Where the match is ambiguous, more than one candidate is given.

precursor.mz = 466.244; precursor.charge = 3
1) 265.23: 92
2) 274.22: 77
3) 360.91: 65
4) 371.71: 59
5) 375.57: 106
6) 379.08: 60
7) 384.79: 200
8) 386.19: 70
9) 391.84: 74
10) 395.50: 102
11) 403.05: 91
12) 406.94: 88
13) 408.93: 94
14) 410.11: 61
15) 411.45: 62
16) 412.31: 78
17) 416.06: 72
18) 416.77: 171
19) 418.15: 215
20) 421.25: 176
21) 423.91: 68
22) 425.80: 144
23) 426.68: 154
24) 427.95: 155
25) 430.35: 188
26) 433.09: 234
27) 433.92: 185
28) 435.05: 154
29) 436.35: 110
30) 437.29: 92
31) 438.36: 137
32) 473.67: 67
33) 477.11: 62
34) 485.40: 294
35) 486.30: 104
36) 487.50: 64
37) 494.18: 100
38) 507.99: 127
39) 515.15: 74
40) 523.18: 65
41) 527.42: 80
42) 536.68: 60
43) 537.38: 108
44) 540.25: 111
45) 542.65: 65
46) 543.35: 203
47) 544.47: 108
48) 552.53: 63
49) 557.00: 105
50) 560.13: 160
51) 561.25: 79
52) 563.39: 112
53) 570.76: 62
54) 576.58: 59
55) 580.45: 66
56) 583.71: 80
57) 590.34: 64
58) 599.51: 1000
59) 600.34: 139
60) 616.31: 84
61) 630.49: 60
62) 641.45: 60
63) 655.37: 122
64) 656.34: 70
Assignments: y2 +VR (274.22) | y5 +EDH (655.37) | y6++ +L (384.79) | y11++ (599.51) | b9++ (436.35) | b5 or y9++ (485.40)
Likeliest peptide: AKLDGSGLEDHVR, very high
Modifications: none
Matched intensity: 23%
Stretches of unproven order: A1-K2, L3-G7, D10-H11, V12-R13

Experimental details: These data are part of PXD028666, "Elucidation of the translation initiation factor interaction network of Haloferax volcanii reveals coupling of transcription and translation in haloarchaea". Sample source (organism): Haloferax volcanii. The study maps the protein-protein interaction network of archaeal translation initiation factors and RNA polymerase subunits in Haloferax volcanii. N-terminally His6-tagged baits were overproduced in deletion or wild-type strains, affinity isolated under high salt, and co-isolated proteins identified by LC-MS/MS, with DHFR-overproducing and empty-vector strains as negative controls, in three biological replicates. The digestion used trypsin. Acquisition: CID on LTQ Orbitrap Velos. Fragment m/z values are accurate only to about 0.5.